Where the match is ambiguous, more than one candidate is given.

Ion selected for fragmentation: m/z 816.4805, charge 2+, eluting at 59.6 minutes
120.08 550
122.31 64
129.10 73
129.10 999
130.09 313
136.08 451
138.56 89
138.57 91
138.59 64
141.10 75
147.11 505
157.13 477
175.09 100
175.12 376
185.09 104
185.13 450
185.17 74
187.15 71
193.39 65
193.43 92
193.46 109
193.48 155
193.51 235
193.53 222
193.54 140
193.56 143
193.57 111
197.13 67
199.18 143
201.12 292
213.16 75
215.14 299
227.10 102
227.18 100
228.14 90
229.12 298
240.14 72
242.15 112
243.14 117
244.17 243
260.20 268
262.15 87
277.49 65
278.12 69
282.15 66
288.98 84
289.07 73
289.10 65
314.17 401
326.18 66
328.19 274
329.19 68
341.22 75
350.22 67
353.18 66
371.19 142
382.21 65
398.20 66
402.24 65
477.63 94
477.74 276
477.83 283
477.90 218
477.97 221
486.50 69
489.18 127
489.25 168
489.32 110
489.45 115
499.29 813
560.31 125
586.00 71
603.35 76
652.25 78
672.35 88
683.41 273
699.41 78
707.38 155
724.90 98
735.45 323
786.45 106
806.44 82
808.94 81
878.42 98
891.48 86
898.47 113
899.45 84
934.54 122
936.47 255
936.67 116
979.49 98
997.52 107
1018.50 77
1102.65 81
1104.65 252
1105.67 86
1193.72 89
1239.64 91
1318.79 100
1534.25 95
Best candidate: ALELTGLKVFGNEIK (almost certain, 99%)
Modified residues: none | Calculated monoisotopic mass: 1630.9294 Da | Precursor mass error: +10.4 ppm | Intensity explained: 29% | From protein: Nucleolin (NCL, P19338) | Residues: 363-377 | Species: Homo sapiens | Stretches of unproven order: A1-L2, G6-L7, K8-V9, G11-E13
Assignments: 120.08 immonium F, 129.10 y1-H2O+, 130.09 y1-NH3+, 147.11 y1+, 157.13 a2+, 185.13 b2+, 260.20 y2+, 314.17 b3+, 560.31 y5+, 603.35 y11++, 707.38 y6+, 934.54 y8+, 1104.65 y10+, 1318.79 y12+

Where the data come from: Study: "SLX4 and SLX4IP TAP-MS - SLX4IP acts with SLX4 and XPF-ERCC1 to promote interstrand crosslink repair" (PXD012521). The sample material stems from Homo sapiens. Sample conditions: strain: HEK293T; material: cells; genotype: stable expression of C-terminal SFB-tagged SLX4IP; treatment: untreated; extract: tandem affinity purification (streptavidin and S-protein beads). The proteins had been digested by trypsin. Instrument: Q Exactive (fragmentation by HCD).